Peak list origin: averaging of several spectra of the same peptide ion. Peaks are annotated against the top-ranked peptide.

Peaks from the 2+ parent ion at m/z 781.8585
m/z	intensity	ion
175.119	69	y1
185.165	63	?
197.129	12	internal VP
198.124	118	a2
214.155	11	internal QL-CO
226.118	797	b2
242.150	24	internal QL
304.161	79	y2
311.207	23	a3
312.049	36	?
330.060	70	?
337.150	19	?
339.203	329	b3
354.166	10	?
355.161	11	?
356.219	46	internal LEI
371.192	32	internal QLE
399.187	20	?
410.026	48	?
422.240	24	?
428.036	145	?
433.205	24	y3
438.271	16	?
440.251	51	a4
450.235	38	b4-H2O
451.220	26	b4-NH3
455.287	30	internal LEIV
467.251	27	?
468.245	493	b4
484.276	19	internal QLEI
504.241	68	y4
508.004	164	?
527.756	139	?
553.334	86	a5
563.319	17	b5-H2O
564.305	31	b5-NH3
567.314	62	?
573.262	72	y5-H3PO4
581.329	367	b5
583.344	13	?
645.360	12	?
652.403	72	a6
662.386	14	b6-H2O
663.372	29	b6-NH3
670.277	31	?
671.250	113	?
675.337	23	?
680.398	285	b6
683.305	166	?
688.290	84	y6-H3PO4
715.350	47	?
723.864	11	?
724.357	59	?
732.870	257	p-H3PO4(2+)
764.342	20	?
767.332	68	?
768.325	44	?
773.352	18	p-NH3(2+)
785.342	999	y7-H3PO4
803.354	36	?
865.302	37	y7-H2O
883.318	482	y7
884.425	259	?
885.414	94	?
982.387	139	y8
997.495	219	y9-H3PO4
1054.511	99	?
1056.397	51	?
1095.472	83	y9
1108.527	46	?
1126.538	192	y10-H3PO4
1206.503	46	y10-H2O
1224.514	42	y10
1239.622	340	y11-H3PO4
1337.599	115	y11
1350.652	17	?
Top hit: PQLEIVPN(deam)S(ph)AEER
Confidence in the match: very strong
Order taken from the database: P1-Q2, P7-S9

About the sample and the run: organism=Escherichia coli. Peptides were fragmented with HCD.